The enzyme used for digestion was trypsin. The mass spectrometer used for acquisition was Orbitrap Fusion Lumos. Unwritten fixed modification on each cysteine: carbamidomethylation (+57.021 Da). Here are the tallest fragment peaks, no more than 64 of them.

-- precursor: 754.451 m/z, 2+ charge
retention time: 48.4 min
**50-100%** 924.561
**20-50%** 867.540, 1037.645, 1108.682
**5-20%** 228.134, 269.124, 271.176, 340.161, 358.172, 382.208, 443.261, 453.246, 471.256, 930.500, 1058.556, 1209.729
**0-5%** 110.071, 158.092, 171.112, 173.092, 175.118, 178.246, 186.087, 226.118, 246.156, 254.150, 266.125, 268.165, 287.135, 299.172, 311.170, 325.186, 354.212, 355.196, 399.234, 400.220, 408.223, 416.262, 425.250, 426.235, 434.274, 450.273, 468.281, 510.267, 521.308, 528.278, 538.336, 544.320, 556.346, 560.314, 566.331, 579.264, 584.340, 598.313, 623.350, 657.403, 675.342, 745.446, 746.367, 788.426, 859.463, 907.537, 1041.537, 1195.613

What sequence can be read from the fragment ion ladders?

The precursor, m/z 754.451 with charge state 2+, has neutral mass 1506.887 Da.

Here is the y series, read from the C-terminus and starting from water plus a proton (19.018):
y1 175.118: +156.100 = R
y2 246.156: +71.038 = A
y4 416.262: +170.106 = tentatively A + V, or G + L/I, order unknown
y5 544.320: +128.058 = Q
y6 657.403: +113.083 = L/I
y8 867.540: +210.137 = tentatively L/I + P, order unknown
y9 924.561: +57.021 = G
y10 1037.645: +113.084 = L/I
y11 1108.682: +71.037 = A
y12 1209.729: +101.047 = T
From the final y ion to the whole peptide (MH+): 298.17 = an unread stretch

Series: b; read from: N-terminus; start: a proton (1.007):
b2 171.112: +170.105 = tentatively A + V, or G + L/I, order unknown
b3 228.134: +57.022 = G
b4 299.172: +71.038 = A
b5 400.220: +101.048 = T
b6 471.256: +71.036 = A
b7 584.340: +113.084 = L/I

These steps get as far as <170.105>GATALG<210.137>LQ<170.106>AR, leaving the gaps open. L stands for leucine or isoleucine, which have the same mass.

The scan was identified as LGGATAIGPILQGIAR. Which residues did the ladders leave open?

Gap 170.105 -> LG (170.106)
Gap 210.137 -> PI (210.137)
Gap 170.106 -> GI (170.106)
Its calculated mass is 1506.888 Da, and the precursor gives 1506.887.

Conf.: secure
Fragment matches: y1-NH3+ (158.092) | b2+ (171.112) | int(AT) (173.092) | y1+ (175.118) | int(QG) (186.087) | b3+ (228.134) | y2+ (246.156) | int(IGP) (268.165) | a4+ (271.176) | int(GGAT) (287.135) | b4+ (299.172) | b5-H2O+ (382.208) | y4-NH3+ (399.234) | b5+ (400.220) | y4+ (416.262) | y8++ (434.274) | a6+ (443.261) | b6-H2O+ (453.246) | b6+ (471.256) | y5+ (544.320) | a7+ (556.346) | b7-H2O+ (566.331) | b7+ (584.340) | b8-H2O+ (623.350) | y6+ (657.403) | precursor-H2O++ (745.446) | y8+ (867.540) | y9-NH3+ (907.537) | y9+ (924.561) | y10+ (1037.645) | y11+ (1108.682) | y12+ (1209.729)